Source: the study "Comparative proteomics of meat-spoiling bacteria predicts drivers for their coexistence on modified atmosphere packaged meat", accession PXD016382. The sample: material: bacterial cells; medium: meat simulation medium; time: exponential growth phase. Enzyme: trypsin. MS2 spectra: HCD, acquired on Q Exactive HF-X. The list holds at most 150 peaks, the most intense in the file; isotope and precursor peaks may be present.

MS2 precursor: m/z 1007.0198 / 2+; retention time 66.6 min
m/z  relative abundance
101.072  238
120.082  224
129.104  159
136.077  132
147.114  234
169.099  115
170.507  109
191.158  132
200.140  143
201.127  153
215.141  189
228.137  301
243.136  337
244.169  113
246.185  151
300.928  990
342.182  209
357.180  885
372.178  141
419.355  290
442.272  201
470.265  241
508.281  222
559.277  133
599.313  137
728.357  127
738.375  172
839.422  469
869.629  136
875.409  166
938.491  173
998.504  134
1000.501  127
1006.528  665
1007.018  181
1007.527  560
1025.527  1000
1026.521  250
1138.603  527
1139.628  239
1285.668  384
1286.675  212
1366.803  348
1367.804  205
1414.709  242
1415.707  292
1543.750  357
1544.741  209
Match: LENLEEFLSVTTEFDVK, probability 99%
Modifications: none
Chemical formula: C91H141N19O32
Calculated monoisotopic mass: 2011.9990 Da
Backbone bonds with an ion: 13 of 16
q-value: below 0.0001
Protein: ATP-dependent DNA helicase (pcrA, A0AB35FZY1)
Residues: 509-525
Neutral mass: 2012.025 Da
Order taken from the database: L1-E2, T12-E13, F14-D15
Explained peaks: 147.114 y1, 246.185 y2, 508.281 y4, 738.375 y6, 839.422 y7, 938.491 y8, 1025.527 y9, 1138.603 y10, 1285.668 y11, 1414.709 y12, 1543.750 y13, 243.136 b2, 357.180 b3, 470.265 b4, 599.313 b5, 728.357 b6, 875.409 b7, 129.104 y1-H2O, 215.141 a2, 442.272 a4, 998.504 p-NH3++, 1007.018 p++, 200.140 internal NL-CO, 201.127 internal LS, 228.137 internal NL, 372.178 internal LEE, 120.082 imm. F, 1286.675 y11 isotope, 1415.707 y12 isotope, 1544.741 y13 isotope